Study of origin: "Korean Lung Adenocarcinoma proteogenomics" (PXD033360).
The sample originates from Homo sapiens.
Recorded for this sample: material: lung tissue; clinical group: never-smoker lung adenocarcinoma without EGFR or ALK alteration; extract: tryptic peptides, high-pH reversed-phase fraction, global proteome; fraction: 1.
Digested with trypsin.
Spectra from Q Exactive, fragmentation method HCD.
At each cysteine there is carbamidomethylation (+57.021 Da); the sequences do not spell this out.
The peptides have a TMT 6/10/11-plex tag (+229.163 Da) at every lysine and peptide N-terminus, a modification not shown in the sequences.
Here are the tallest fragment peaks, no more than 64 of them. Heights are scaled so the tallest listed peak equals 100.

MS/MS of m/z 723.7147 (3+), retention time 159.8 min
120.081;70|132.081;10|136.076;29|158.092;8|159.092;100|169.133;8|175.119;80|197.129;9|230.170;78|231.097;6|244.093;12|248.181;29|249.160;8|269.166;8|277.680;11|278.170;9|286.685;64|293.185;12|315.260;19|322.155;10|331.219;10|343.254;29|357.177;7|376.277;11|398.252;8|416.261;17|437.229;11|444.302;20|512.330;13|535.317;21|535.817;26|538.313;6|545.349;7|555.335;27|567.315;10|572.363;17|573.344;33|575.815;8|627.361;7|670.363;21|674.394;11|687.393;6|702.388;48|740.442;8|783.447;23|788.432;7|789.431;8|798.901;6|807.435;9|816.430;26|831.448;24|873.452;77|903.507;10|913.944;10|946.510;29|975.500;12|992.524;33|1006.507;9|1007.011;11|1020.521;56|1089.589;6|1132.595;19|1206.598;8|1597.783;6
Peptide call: LTEENGFWYLDQIRR (confident)
PTMs: only the fixed ones; Elemental formula: C96[13C]4H150N25[15N]O28; Explained intensity: 75%; Backbone bonds with an ion: 12 of 14; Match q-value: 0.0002; Protein match: Arylamine N-acetyltransferase 1 (NAT1, P18440); Organism: Homo sapiens; Neutral mass: 2168.122 Da; Order not fixed by the main ion series: Y9-L10, Q12-I13
What each peak is:
159.092,Imm-W
175.119,y1
230.170,whole tag
873.452,b6
120.081,Imm-F
286.685,y4 2+
1020.521,b7
702.388,b4
573.344,b3
992.524,a7
343.254,b1
946.510,y7-NH3
136.076,Imm-Y
555.335,b3-H2O
816.430,b5
783.447,y6-NH3
670.363,y5-NH3
444.302,b2
315.260,a1
1132.595,y8-NH3
572.363,y4
244.093,internal-EN
674.394,a4
913.944,y14 2+
331.219,y2
278.170,y4-NH3 2+
1206.598,b8
158.092,y1-NH3
398.252,internal-QIR
545.349,a3
357.177,internal-LDQ
788.432,a5
798.901,y12 2+
687.393,y5
1597.783,b11
231.097,internal-TE